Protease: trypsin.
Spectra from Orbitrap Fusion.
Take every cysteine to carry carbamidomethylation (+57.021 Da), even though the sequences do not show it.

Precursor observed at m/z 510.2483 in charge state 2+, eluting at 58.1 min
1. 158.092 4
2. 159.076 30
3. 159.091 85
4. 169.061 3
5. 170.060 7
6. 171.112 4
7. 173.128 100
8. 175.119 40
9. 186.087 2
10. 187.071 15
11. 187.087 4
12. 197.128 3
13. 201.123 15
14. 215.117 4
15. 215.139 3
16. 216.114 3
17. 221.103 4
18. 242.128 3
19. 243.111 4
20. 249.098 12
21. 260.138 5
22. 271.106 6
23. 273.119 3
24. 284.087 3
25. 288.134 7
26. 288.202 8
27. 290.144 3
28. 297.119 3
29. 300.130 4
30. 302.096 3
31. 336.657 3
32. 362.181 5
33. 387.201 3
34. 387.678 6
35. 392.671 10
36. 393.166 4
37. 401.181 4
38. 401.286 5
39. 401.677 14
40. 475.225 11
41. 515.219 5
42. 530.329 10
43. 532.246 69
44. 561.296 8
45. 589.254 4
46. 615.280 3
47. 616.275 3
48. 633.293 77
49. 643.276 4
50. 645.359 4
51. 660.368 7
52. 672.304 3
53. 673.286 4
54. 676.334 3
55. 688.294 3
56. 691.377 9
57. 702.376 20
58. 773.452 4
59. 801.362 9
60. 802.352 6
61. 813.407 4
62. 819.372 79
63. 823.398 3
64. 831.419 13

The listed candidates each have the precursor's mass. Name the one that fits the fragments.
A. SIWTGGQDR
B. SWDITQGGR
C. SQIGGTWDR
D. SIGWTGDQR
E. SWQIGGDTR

Selected: A, SIWTGGQDR. The b and y ions that match come to 8 for A, 1 for B, 2 for C, 4 for D and 1 for E.

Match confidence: 0.99
Assignments:
175.119 → y1 +R
290.144 → y2 +D
475.225 → y4 +GQ
532.246 → y5 +G
633.293 → y6 +T
819.372 → y7 +W
201.123 → b2 +SI
387.201 → b3 +W
158.092 → y1-17
273.119 → y2-17
401.181 → y3-17
515.219 → y5-17
615.280 → y6-18
801.362 → y7-18
802.352 → y7-17
401.677 → y7-17(2+)
173.128 → a2
159.076 → internal-TG
186.087 → internal-GQ
260.138 → internal-WT-28
288.134 → internal-WT
159.091 → imm. W